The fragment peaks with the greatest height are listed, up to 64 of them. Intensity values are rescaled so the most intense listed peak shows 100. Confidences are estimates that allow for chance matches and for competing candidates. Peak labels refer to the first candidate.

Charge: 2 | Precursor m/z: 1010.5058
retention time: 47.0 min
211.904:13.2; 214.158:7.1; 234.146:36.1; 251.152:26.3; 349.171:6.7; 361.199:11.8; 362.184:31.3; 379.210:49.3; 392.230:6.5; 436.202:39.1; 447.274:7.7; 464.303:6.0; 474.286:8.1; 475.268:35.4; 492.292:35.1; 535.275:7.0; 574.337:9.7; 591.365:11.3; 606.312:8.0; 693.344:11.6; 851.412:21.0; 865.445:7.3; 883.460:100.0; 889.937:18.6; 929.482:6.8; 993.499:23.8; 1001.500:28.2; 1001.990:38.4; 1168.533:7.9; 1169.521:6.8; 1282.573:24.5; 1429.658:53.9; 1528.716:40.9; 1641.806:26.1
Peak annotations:
  1429.658 y14
  379.210 b3
  1528.716 y15
  436.202 y4
  1001.990 precursor-NH3++
  234.146 y2
  475.268 b4-NH3
  492.292 b4
  362.184 b3-NH3
  1001.500 precursor-H2O++
  251.152 int(IH)
  1641.806 y16
  1282.573 y13
  851.412 y9
  889.937 y17++
  361.199 b3-H2O
  693.344 y7
  591.365 b5
  574.337 b5-NH3
  474.286 b4-H2O
  606.312 y6
  1168.533 y12
  214.158 a2
  535.275 y5
  349.171 y3
  464.303 a4
Peptide: QIHLVFNTTDSASAVSDSK, probability 99%
Chemical formula: C86H138N24O32
Mass error: +3.0 ppm
Intensity explained: 78%
Backbone bonds with an ion: 13 of 18
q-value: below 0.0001
Protein: Carbamoyl phosphate synthase large chain (carB, Q57C24)
Species: Brucella abortus

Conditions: Origin (species): Brucella abortus. Sample conditions: strain: 104-M; material: cells. Digestion of the proteins employed trypsin. What were the spectra measured on? Q Exactive.